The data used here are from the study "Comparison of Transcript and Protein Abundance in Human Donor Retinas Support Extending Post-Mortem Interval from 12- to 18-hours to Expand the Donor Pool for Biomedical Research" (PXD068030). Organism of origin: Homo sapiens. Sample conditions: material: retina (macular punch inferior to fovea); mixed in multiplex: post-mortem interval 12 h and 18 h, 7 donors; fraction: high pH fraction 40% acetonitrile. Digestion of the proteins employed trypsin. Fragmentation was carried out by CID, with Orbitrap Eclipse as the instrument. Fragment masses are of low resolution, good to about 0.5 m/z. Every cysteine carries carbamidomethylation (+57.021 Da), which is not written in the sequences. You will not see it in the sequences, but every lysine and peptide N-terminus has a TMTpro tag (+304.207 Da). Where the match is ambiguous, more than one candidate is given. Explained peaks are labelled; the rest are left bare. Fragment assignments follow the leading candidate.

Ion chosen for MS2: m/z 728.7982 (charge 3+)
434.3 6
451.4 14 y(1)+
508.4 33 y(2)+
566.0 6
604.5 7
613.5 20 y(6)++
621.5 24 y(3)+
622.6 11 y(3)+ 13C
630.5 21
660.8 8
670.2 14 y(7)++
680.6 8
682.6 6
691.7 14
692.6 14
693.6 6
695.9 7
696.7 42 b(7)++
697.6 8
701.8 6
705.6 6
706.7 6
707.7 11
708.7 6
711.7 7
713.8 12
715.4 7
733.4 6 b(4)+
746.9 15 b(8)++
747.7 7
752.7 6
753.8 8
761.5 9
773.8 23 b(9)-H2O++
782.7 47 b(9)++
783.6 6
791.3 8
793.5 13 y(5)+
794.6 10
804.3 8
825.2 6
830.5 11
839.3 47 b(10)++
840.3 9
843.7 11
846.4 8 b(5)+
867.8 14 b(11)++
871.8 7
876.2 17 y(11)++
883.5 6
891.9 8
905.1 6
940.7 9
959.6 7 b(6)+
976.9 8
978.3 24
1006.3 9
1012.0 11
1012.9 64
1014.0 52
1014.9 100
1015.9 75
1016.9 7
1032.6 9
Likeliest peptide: EGLELLKTAIGK - 0.99
Precursor mass error: +0.8 ppm
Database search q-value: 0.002
Protein: Alpha-enolase (ENO1, P06733)
Protein positions: 222-233
Species: Homo sapiens